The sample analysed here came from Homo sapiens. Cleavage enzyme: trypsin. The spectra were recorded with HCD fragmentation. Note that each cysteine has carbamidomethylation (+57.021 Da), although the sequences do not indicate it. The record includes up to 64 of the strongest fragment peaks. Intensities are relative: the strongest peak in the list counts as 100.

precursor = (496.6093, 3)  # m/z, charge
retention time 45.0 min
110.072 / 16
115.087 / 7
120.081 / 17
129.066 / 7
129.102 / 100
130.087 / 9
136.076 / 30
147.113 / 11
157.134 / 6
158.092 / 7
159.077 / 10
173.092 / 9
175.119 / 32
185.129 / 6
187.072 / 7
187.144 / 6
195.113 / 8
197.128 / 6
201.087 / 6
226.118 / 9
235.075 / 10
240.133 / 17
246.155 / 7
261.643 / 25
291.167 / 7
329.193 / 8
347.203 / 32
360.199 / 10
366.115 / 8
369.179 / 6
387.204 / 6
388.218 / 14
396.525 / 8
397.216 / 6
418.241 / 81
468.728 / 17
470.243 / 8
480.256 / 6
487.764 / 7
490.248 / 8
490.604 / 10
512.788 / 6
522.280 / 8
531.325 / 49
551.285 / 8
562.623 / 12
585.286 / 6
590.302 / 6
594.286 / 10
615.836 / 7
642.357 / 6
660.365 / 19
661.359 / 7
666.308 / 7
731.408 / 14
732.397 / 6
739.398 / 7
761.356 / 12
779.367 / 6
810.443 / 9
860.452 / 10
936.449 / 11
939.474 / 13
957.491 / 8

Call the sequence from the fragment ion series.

The precursor ion at m/z 496.6093 carries charge 3+, so its neutral mass is 1486.806 Da.

y ions, from the C-terminus, starting at water plus a proton (19.018):
y1 175.119: +156.101 = R
y2 246.155: +71.036 = A
y3 347.203: +101.048 = T
y4 418.241: +71.038 = A
y5 531.325: +113.084 = L/I
y6 660.365: +129.040 = E
y7 731.408: +71.043 = A
y8 860.452: +129.044 = E
Gap from the last y ion to MH+: 627.36 = an unassigned stretch

Putting the steps together: {627.36}EAELATAR. This is not a full sequence. Each L may be isoleucine.

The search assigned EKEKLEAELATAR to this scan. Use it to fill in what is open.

627.36 = EKEKL (calculated 627.359)
Calculated mass 1486.799 Da; observed 1486.806 Da.

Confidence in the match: very strong, 99%
Matched peaks:
mz,ion
418.241,y4+
531.325,y5+
347.203,y3+
175.119,y1+
660.365,y6+
240.133,b2-H2O+
731.408,y7+
939.474,b8-H2O+
490.604,precursor-H2O+++
860.452,y8+
810.443,b7-H2O+
173.092,internal AT
329.193,y3-H2O+
957.491,b8+
470.243,b8-H2O++
246.155,y2+
615.836,y11++
158.092,y1-NH3+
739.398,b6-H2O+
201.087,internal EA
369.179,b3-H2O+
642.357,y6-H2O+
185.129,internal LA
157.134,internal LA-CO